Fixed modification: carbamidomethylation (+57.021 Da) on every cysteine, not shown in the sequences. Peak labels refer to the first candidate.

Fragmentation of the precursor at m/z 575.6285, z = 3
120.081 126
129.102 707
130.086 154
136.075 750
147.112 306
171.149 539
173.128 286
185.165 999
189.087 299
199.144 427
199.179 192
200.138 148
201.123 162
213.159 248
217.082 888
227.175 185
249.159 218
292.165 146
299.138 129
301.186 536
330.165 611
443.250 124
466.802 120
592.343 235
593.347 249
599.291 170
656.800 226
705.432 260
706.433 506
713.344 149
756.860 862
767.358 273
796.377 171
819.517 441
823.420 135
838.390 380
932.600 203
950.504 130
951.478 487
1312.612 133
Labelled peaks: 147.112 = y1 +K | 796.377 = y7 | 599.291 = y11²⁺ | 1312.612 = y12 +D | 656.800 = y12²⁺ | 713.344 = y13²⁺ +L | 756.860 = y14²⁺ +S | 213.159 = b2 +VI | 129.102 = y1-H2O | 130.086 = y1-NH3 | 330.165 = y3-NH3 | 185.165 = a2 | 120.081 = F immonium
Interpretation: VISLDGDTKNSTFAEK (0.90)
Modified residues: none | Chemical formula: C74H121N19O28 | Calculated mass: 1723.8628 Da | Precursor error: +0.5 ppm | Intensity explained: 37% | Bonds covered: 6 of 15 | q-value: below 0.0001 | From protein: transketolase (100115215, A0A7M7G1J0) | Location: 340-355 | Measured neutral mass: 1723.864 Da | Order taken from the database: V1-I2, G6-K9, N10-E15
Apparently also in the isolation window: SELLLYKPGK/2 at m/z 574.34, with 217.082 = b2 | 301.186 = y3 | 443.250 = b4 | 592.343 = y5 | 705.432 = y6

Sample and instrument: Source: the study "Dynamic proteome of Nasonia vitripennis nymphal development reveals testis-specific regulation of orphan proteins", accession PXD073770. The origin of the sample is Nasonia vitripennis. The peptides come from proteins digested with trypsin. What were the spectra measured on? Q Exactive HF.